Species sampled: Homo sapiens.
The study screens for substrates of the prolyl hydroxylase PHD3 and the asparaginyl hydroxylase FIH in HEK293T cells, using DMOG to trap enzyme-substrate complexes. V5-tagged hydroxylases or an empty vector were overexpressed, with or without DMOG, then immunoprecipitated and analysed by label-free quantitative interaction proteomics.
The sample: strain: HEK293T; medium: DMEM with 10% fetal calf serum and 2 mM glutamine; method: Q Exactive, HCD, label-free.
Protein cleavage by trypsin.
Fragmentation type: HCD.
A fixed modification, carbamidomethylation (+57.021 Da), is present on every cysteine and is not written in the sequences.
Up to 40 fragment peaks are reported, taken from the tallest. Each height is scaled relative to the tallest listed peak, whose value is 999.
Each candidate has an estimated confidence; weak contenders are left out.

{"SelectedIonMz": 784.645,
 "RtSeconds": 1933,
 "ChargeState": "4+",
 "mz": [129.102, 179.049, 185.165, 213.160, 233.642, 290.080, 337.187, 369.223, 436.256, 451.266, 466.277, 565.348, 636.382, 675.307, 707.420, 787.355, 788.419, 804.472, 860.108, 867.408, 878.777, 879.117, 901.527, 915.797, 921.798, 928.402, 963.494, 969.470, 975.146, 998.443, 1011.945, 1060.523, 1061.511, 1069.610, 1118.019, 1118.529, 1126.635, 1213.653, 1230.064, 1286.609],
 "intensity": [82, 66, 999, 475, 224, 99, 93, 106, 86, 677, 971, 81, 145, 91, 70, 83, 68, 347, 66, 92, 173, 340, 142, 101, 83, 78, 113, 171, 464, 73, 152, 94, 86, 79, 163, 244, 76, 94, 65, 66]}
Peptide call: LVCQ[+0.9840]GSEGALGHGVGPHQHSGPAPPAAVPPPR (60%); else LVCQGSEGALGHGVGPHQ[+0.9840]HSGPAPPAAVPPPR (25%)
The doubt is over which residue is modified.
Protein's organism: Homo sapiens; Neutral mass: 3134.551 Da
Identified fragments, assuming the first:
- y3 +PPR, 369.223
- y4 +P, 466.277
- y4^2, 233.642
- y5 +V, 565.348
- y6 +A, 636.382
- y7 +A, 707.420
- y8 +P, 804.472
- y9 +P, 901.527
- y9^2, 451.266
- y11 +PA, 1069.610
- y12 +G, 1126.635
- y13 +S, 1213.653
- y20^2, 963.494
- y28^3, 878.777
- y29^3 +Q[+0.9840], 921.798
- y30^3 +C, 975.146
- b2 +LV, 213.160
- b23^2, 1118.019
- b14-17^2, 675.307
- a2, 185.165
- int. CQ[+0.9840], 290.080
- int. APPA, 337.187
- int. PPAAV, 436.256
- y28^3+i, 879.117
- b23^2+i, 1118.529